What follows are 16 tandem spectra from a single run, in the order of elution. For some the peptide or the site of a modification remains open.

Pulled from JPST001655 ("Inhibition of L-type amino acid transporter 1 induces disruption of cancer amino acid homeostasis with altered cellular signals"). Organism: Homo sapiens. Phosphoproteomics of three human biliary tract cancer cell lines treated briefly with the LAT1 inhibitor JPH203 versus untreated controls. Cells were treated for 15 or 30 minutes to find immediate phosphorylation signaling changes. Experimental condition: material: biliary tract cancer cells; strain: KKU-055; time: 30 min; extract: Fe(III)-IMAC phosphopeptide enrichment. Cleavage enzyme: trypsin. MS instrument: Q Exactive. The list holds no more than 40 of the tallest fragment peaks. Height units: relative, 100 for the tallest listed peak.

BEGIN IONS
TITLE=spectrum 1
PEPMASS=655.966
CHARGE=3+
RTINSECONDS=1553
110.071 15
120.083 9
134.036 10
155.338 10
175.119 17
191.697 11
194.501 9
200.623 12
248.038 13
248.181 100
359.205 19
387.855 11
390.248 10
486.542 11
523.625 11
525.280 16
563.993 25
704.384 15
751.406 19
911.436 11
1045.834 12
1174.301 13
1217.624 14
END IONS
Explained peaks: no ion series assigned
Peptide: no confident match
Neutral mass: 1964.876 Da

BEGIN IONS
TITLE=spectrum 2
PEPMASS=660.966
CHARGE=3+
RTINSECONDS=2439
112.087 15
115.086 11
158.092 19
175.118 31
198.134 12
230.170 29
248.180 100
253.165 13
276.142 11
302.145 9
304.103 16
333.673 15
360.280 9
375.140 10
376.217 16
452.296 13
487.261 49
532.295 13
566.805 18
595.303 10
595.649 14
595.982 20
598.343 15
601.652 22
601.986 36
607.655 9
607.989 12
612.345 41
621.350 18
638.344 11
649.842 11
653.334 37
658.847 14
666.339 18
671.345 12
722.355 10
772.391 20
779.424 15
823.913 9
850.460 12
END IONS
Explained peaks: y1 at 175.118, y5 at 487.261, y1-NH3 at 158.092, immonium R-NH3 at 112.087
Peptide: (ac)-M(ox)AGAGSAAVSGAGT(ph)PVAGPTGR (35%)
Neutral mass: 1979.876 Da

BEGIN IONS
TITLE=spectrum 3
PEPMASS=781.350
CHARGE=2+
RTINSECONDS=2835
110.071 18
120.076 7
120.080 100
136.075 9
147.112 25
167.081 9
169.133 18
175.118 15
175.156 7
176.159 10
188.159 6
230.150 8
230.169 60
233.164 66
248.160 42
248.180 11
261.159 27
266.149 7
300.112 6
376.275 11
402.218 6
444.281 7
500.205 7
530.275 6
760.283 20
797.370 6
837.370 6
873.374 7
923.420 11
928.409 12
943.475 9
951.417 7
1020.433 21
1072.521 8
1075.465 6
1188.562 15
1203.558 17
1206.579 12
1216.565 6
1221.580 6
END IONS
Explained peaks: no ion series assigned
Peptide: not identified
Neutral mass: 1560.685 Da

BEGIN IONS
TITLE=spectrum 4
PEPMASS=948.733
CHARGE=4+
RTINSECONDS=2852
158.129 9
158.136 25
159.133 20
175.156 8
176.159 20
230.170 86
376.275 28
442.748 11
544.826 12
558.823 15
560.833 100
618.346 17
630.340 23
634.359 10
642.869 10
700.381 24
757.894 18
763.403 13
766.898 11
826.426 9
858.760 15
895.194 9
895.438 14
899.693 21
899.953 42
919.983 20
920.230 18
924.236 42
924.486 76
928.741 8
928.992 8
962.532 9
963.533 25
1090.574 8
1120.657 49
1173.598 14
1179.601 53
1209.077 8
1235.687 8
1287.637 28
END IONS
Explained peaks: no ion series assigned
Peptide: unknown
Neutral mass: 3790.903 Da

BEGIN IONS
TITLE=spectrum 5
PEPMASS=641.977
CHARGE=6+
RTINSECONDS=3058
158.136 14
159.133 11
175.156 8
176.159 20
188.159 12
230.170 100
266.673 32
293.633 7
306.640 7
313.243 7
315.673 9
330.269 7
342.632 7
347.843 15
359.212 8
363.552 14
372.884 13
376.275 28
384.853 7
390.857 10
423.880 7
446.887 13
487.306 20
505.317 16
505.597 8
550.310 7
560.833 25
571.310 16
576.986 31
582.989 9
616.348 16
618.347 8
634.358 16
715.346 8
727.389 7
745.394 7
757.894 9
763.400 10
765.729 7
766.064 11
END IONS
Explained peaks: no ion series assigned
Peptide: none found
Neutral mass: 3845.818 Da

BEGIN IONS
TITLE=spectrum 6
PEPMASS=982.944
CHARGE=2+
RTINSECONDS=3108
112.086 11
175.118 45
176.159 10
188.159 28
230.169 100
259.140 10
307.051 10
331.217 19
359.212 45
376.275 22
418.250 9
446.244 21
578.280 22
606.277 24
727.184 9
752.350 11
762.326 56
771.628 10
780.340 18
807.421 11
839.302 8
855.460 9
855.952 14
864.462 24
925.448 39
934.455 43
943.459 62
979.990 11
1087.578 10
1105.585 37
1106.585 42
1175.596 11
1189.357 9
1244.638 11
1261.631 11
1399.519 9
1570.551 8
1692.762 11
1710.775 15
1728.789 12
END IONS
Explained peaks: y1 at 175.118, y11 at 1105.585, b1 at 359.212, b2 at 446.244, b3 at 606.277, y2-NH3 at 259.140, y11-H2O at 1087.578, y13-H3PO4 at 1261.631, b5-H3PO4 at 762.326, a1 at 331.217, a2 at 418.250, a3 at 578.280, immonium R-NH3 at 112.086, whole tag at 230.169, y11 isotope at 1106.585
Peptide: (tmt)-ESC(cam)SS(ph)PSTVGSSLTTR (40%); or (tmt)-ESC(cam)S(ph)SPSTVGSSLTTR (15%); or (tmt)-ESC(cam)SSPS(ph)TVGSSLTTR (10%); or (tmt)-ESC(cam)SSPSTVGS(ph)SLTTR (5%)
Neutral mass: 1963.873 Da

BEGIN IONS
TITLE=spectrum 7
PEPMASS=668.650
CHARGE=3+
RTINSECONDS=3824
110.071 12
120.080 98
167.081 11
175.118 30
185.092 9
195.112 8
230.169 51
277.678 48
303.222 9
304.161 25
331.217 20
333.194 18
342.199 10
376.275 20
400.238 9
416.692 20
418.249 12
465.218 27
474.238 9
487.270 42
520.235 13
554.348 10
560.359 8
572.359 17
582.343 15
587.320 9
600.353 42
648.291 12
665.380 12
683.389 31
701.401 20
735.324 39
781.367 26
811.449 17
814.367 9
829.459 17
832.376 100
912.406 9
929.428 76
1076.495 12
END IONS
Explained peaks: no ion series assigned
Peptide: unidentified
Neutral mass: 2002.928 Da

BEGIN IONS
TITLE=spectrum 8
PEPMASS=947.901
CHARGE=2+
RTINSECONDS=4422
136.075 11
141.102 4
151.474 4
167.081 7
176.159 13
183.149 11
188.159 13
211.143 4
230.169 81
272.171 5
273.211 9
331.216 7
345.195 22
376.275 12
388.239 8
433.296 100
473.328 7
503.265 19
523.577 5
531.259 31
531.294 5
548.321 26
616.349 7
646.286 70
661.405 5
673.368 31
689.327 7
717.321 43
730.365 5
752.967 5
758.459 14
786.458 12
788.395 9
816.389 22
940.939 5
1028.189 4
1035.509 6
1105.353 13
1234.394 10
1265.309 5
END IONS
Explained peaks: y1 at 376.275, b1 at 345.195, b4 at 717.321, a4 at 689.327, whole tag at 230.169
Peptide: (tmt)-DEENQEMS(ph)SC(cam)K(tmt) (25%); or (tmt)-DEENQEMSS(ph)C(cam)K(tmt) (15%)
Neutral mass: 1893.787 Da

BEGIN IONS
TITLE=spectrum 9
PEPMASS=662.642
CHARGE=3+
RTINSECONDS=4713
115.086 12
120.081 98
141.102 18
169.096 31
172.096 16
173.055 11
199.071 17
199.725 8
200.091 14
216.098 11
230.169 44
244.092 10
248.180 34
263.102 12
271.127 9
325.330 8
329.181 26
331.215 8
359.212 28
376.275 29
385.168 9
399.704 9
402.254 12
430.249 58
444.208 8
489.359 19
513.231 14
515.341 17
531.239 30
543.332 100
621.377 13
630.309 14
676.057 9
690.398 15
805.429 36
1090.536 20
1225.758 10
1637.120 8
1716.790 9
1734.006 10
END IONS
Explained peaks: b1 at 359.212, b2 at 430.249, b3 at 543.332, b4 at 690.398, b5 at 805.429, b10 at 1090.536, y2-H3PO4 at 216.098, y3-H3PO4 at 329.181, y4-H3PO4 at 444.208, y5-H3PO4 at 531.239, y6-H3PO4 at 630.309, a1 at 331.215, a2 at 402.254, a3 at 515.341, PA-CO internal at 141.102, PA internal at 169.096, DG internal at 173.055, FD internal at 263.102, immonium F at 120.081, whole tag at 230.169
Peptide: (tmt)-EALFDGGGGGPAVSDLS(ph)Q (90%)
Calculated monoisotopic mass: 1984.8982 Da
From protein: Protein cramped-like (CRAMP1, Q96RY5)
Neutral mass: 1984.904 Da

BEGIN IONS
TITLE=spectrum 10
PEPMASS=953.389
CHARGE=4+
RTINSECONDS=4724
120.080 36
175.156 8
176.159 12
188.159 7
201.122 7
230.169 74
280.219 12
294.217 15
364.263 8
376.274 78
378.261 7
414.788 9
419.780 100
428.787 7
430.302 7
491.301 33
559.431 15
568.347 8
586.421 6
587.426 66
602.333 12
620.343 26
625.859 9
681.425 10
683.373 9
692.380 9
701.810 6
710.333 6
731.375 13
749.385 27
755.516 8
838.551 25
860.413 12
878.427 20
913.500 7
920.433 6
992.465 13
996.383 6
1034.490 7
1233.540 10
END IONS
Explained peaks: no ion series assigned
Peptide: unidentified
Neutral mass: 3809.527 Da

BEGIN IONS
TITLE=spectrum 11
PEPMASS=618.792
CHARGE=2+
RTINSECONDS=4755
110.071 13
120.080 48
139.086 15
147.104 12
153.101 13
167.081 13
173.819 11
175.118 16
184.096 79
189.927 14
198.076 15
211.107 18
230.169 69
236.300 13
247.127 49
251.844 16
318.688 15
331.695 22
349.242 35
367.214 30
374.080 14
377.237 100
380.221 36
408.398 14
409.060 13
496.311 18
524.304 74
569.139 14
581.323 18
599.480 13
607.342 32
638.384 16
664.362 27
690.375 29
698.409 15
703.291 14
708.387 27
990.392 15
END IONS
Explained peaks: no ion series assigned
Peptide: not identified
Neutral mass: 1235.569 Da

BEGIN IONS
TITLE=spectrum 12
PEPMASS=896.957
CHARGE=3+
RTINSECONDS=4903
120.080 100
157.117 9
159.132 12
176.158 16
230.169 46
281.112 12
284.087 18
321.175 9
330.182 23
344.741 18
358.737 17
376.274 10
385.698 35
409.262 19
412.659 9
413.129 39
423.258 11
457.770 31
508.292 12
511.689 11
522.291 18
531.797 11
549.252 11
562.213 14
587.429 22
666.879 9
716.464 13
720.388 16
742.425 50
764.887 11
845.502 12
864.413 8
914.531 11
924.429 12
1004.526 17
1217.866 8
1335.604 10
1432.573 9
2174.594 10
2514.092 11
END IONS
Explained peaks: no ion series assigned
Peptide: no reliable match
Neutral mass: 2687.849 Da

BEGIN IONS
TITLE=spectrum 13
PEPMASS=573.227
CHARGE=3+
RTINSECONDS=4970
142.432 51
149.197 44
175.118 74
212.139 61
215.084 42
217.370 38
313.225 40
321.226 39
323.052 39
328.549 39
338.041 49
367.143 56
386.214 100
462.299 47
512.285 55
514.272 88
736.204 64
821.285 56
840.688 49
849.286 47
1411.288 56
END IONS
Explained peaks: no ion series assigned
Peptide: no reliable match
Neutral mass: 1716.659 Da

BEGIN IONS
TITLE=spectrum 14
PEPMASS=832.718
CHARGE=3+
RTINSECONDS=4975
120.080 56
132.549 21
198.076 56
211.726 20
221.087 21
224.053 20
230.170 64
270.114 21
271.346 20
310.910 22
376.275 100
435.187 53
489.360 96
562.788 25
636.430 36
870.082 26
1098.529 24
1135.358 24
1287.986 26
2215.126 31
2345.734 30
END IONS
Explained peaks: no ion series assigned
Peptide: unassigned
Neutral mass: 2495.132 Da

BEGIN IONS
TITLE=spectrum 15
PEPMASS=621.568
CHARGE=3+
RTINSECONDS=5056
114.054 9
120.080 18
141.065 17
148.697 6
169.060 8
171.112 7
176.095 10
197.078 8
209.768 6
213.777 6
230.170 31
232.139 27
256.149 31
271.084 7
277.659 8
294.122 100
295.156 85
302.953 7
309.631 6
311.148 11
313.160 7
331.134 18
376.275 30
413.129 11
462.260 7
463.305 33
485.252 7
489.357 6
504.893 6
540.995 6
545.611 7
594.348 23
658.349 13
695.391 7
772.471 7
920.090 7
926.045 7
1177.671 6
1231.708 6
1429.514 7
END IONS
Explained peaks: no ion series assigned
Peptide: unknown
Neutral mass: 1861.682 Da

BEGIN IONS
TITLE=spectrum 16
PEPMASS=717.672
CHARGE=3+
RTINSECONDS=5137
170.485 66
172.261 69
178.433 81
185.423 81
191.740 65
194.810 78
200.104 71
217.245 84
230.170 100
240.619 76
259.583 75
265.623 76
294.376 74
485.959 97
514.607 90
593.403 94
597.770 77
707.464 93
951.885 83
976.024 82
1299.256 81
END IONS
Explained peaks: no ion series assigned
Peptide: unidentified
Neutral mass: 2149.994 Da